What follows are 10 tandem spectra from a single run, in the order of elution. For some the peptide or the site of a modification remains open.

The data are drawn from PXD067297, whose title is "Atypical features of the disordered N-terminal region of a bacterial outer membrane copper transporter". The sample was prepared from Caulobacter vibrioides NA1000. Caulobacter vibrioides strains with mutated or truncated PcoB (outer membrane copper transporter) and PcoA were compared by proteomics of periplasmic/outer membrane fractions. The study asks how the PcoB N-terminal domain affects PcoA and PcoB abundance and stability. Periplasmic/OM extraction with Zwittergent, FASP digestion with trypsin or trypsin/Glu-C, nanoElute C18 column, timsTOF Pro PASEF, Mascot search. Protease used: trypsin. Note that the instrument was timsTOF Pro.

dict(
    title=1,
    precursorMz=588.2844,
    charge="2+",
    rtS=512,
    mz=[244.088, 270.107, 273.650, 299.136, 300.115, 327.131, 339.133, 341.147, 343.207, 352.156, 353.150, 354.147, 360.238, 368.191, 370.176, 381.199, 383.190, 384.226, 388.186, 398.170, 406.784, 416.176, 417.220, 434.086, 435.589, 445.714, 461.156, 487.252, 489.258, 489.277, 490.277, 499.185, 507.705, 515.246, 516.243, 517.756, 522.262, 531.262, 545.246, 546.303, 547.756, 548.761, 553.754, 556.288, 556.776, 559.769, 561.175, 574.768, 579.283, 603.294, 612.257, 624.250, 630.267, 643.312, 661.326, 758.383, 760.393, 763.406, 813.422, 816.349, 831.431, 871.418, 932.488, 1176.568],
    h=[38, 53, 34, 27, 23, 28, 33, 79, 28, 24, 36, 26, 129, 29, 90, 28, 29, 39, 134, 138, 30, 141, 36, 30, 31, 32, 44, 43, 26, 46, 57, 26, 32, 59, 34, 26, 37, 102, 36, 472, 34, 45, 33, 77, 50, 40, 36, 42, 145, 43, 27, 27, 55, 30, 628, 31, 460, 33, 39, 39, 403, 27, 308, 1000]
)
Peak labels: 360.238 y2; 489.277 y3; 546.303 y4; 661.326 y5; 760.393 y6; 831.431 y7; 932.488 y8; 531.262 y9^2; 559.769 y10^2; 244.088 b3; 416.176 b5; 515.246 b6; 630.267 b7; 816.349 b9; 343.207 y2-NH3; 643.312 y5-H2O; 813.422 y7-H2O; 522.262 y9-H2O^2; 327.131 b4-H2O; 398.170 b5-H2O; 612.257 b7-H2O; 487.252 a6; 579.283 prec-H2O^2
Possible peptides:
* GGETAVDGEK[Carbamidomethyl]R (moderate)
Observed mass: 1174.554 Da

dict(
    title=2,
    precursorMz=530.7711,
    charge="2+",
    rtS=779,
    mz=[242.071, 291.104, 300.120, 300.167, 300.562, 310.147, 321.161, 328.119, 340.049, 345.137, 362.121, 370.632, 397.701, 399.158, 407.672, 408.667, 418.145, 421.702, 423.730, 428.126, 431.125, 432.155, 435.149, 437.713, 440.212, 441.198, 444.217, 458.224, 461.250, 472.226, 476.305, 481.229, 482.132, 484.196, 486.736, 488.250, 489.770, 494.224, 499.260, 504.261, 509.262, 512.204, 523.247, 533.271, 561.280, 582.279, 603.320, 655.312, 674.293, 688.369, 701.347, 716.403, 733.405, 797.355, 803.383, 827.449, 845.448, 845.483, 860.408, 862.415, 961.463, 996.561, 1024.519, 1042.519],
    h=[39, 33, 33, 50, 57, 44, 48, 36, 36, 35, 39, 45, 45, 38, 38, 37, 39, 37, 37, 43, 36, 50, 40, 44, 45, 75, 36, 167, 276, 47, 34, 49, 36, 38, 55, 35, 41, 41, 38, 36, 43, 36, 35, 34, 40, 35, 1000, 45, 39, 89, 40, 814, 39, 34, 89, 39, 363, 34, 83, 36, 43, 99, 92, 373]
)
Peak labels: 461.250 y4; 603.320 y6; 716.403 y7; 845.448 y8; 345.137 b3; 458.224 b4; 701.347 b7; 444.217 y4-NH3; 827.449 y8-H2O; 328.119 b3-NH3; 440.212 b4-H2O; 441.198 b4-NH3; 582.279 b6-H2O
Possible peptides:
* NTELAATQGR (very strong)
Species: Caulobacter vibrioides | Observed mass: 1059.528 Da

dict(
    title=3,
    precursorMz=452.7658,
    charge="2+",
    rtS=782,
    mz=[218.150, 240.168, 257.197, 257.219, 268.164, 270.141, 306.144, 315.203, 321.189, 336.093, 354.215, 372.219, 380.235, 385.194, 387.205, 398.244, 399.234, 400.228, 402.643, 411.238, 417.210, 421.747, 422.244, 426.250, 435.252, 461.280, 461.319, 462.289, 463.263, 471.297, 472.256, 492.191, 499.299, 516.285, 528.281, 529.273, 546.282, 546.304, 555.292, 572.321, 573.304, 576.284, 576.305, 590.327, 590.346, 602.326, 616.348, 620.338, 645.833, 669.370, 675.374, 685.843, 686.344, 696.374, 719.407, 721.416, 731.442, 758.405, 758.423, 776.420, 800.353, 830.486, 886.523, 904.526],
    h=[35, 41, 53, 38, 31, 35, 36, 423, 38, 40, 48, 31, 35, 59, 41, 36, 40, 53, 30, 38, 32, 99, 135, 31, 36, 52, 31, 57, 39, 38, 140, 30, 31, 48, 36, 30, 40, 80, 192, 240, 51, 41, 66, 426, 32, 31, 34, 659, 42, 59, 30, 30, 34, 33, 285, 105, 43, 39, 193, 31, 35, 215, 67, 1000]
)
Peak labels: 218.150 y2; 315.203 y3; 620.338 y6; 719.407 y7; 590.327 b5; 758.423 b7; 398.244 y4-H2O; 602.326 y6-H2O; 268.164 b2-NH3; 472.256 b4-NH3; 572.321 b5-H2O; 573.304 b5-NH3; 669.370 b6-H2O; 257.197 a2; 904.526 prec; 306.144 internal GFT; 417.210 internal FTPA
Possible peptides:
* K[Carbamidomethyl]VGFTPAK (weak)
* [Carbamidomethyl]-KVGFTPAK (very weak)
Observed mass: 903.517 Da

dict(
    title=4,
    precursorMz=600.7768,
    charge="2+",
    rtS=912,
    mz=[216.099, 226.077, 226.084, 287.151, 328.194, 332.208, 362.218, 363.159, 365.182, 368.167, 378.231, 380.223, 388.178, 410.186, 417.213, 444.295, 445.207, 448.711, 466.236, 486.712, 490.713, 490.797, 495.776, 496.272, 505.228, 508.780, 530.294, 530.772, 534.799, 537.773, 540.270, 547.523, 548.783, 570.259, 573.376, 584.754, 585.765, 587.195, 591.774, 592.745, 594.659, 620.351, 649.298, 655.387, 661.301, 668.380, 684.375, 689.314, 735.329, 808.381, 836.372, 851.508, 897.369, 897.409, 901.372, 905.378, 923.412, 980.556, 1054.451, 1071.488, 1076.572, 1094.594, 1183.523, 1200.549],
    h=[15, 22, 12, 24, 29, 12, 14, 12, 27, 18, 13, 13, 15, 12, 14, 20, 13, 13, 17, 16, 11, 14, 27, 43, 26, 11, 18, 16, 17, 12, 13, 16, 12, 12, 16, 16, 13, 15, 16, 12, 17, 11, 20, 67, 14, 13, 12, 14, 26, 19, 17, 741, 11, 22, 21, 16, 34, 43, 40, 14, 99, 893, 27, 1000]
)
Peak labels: 365.182 y3; 466.236 y4; 897.369 y8; 735.329 b6; 368.167 b6^2; 836.372 b7; 923.412 b8; 1054.451 b9; 287.151 b2-NH3; 808.381 a7; 591.774 prec-H2O^2; 1200.549 prec
Possible peptides:
* FRDGQMTSMK (moderate)
Observed mass: 1199.539 Da

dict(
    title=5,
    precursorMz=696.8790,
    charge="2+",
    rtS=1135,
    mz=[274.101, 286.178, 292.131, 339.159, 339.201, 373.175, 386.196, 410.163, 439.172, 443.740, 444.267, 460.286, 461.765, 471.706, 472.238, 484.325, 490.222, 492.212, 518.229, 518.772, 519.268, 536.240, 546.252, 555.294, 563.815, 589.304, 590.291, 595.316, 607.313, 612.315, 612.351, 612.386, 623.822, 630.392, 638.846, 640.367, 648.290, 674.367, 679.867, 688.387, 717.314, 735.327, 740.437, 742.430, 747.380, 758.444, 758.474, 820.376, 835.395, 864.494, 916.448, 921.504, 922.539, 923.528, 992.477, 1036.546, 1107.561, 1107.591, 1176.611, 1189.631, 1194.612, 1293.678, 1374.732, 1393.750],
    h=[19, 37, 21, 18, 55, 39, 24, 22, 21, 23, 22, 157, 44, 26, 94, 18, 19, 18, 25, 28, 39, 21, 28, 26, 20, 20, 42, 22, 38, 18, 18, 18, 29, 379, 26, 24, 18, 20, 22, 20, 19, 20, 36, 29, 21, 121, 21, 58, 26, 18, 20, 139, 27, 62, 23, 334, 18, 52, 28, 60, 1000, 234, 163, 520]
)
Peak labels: 460.286 y4; 630.392 y6; 758.444 y7; 921.504 y8; 1036.546 y9; 518.772 y9^2; 1107.591 y10; 1194.612 y11; 1293.678 y12; 286.178 b3; 472.238 b5; 820.376 b8; 1189.631 b11; 595.316 b11^2; 623.822 b12^2; 1176.611 y11-H2O; 589.304 y11-NH3^2; 339.201 b4-H2O; 916.448 b9-NH3; 274.101 internal SAD
Possible peptides:
* VVSADYQGLK[Carbamidomethyl]AGK (moderate)
Observed mass: 1391.743 Da

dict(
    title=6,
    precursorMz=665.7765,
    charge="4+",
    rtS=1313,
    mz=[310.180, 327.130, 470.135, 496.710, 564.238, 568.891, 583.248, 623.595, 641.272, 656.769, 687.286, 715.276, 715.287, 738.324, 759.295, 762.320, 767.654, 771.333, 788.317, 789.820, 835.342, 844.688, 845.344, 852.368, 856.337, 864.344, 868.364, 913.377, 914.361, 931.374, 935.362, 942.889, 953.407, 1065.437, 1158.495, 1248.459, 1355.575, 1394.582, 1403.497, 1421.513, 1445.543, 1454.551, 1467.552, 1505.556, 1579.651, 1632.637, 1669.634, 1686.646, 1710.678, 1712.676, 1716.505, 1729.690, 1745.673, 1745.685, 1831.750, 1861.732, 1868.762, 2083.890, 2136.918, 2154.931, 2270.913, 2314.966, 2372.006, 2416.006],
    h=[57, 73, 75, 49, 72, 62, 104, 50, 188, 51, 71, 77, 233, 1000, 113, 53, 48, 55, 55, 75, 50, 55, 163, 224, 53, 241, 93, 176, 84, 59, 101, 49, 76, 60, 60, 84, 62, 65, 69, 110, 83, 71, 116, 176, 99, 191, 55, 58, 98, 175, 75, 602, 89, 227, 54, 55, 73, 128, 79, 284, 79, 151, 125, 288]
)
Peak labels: 310.180 y2; 641.272 y5; 738.324 y6; 852.368 y7; 953.407 y8; 1248.459 y10; 788.317 y14^2; 1632.637 y15; 1729.690 y16; 2083.890 y19; 2154.931 y20; 2314.966 y21; 2416.006 y22; 835.342 y7-NH3; 715.276 y12-H2O^2; 1712.676 y16-NH3; 856.337 y16-H2O^2; 2136.918 y20-H2O; 715.287 b6-H2O; 913.377 b8-H2O; 914.361 b8-NH3; 845.344 b16-H2O^2
Possible peptides:
* EDTC[Carbamidomethyl]ARPTPGAGAQIETNPGNC[Carbamidomethyl]YK + an iron(III) ion in place of three protons (+52.911 Da) (site open) (strong)
Species: Caulobacter vibrioides | Observed mass: 2659.077 Da

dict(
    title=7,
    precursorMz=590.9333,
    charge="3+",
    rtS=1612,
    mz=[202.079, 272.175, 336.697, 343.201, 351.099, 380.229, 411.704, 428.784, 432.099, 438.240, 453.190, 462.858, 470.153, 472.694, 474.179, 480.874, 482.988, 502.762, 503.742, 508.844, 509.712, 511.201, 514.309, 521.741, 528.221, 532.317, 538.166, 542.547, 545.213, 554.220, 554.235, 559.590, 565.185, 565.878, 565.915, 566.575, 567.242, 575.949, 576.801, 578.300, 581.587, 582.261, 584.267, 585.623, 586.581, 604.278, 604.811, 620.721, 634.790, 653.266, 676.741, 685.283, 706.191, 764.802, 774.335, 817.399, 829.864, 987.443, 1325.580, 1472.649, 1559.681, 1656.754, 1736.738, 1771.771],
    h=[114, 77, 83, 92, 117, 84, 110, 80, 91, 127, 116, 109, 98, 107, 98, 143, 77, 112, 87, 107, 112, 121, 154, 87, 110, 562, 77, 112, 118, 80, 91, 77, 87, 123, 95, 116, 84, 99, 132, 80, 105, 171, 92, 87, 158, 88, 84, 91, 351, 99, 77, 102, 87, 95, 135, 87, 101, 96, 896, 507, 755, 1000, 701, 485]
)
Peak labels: 634.790 y10^2; 1325.580 y11; 1472.649 y12; 1559.681 y13; 1656.754 y14; 604.278 b6; 584.267 b10^2; 987.443 y8-NH3
Possible peptides:
* NPSFGTYRDEN[Ammonia-loss]GFQR (very weak)
* NPSFGTYRDENGFQ[Ammonia-loss]R (very weak)
Observed mass: 1769.778 Da

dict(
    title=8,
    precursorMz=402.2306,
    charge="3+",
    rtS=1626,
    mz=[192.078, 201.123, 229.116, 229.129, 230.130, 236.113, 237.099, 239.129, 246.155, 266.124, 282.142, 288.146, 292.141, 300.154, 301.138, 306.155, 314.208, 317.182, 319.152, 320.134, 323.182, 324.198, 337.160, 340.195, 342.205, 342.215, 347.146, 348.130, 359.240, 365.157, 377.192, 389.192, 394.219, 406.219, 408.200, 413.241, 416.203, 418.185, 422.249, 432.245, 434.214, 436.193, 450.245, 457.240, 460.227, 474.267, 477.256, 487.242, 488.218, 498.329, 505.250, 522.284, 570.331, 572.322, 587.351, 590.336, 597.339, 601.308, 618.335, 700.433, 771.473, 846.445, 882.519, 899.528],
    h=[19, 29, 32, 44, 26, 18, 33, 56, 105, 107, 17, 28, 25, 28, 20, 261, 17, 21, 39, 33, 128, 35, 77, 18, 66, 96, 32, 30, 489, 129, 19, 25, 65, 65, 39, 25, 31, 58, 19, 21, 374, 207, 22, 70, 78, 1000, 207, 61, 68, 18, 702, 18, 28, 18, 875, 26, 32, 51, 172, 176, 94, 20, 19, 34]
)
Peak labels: 246.155 y2; 359.240 y3; 474.267 y4; 587.351 y5; 700.433 y6; 771.473 y7; 899.528 y8; 306.155 b3; 434.214 b4; 505.250 b5; 618.335 b6; 846.445 b8; 229.129 y2-NH3; 342.215 y3-NH3; 457.240 y4-NH3; 342.205 y6-NH3^2; 288.146 b3-H2O; 416.203 b4-H2O; 487.242 b5-H2O; 601.308 b6-NH3; 406.219 a4; 477.256 a5; 590.336 a6; 201.123 internal ID-CO; 229.116 internal ID; 266.124 internal HQ; 300.154 internal DLA; 337.160 internal AHQ; 408.200 internal AHQA; 413.241 internal AIID; 450.245 internal HQAI
Possible peptides:
* PAHQAIIDLAR (very strong)
Species: Caulobacter vibrioides | Observed mass: 1203.670 Da

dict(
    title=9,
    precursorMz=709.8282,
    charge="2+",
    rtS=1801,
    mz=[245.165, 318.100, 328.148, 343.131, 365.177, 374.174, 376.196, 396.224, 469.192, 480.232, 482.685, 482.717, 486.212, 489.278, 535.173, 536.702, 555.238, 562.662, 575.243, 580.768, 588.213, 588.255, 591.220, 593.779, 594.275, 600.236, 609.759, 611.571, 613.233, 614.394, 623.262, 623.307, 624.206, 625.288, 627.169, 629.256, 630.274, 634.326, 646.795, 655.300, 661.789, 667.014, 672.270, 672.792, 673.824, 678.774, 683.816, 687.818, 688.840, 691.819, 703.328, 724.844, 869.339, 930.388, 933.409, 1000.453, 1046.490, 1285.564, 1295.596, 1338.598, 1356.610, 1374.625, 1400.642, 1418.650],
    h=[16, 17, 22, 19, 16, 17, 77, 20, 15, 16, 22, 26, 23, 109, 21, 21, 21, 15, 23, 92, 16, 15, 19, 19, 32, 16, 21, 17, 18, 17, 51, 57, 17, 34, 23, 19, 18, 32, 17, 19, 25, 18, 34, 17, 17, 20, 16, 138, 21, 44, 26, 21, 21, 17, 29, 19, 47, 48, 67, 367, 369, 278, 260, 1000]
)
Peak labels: 376.196 y4; 489.278 y5; 933.409 y9; 1046.490 y10; 930.388 b9; 593.779 y12-H2O^2; 594.275 y12-NH3^2; 1418.650 prec
Possible peptides:
* VDGTLYGAELGGSR, carrying an aluminium ion in place of three protons (+23.958 Da) at an undetermined site (weak)
Observed mass: 1417.642 Da

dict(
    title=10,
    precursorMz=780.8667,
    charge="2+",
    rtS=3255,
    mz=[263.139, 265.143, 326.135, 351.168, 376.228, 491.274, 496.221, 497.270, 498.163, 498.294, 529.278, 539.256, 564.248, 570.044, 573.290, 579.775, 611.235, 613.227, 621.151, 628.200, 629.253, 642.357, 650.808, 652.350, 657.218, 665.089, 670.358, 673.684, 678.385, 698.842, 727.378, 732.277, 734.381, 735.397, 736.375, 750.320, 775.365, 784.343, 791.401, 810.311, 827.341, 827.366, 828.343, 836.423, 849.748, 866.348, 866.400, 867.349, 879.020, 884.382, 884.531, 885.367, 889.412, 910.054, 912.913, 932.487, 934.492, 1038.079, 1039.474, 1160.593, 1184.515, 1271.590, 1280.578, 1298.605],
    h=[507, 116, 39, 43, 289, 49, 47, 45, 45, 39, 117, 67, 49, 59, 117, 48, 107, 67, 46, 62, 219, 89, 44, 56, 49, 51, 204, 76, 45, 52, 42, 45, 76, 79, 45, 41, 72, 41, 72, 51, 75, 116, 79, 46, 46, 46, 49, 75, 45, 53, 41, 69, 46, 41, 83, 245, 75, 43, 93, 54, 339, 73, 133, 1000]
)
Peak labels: 263.139 y2; 376.228 y3; 734.381 y7; 932.487 y9; 1160.593 y12; 629.253 b7; 827.341 b9; 884.382 b10; 1298.605 b14; 611.235 b7-H2O; 810.311 b9-NH3; 866.348 b10-H2O; 867.349 b10-NH3; 1280.578 b14-H2O; 828.343 b9 iso1
Possible peptides:
* GDIDGGNPTGPGFIPF (moderate)
Observed mass: 1559.719 Da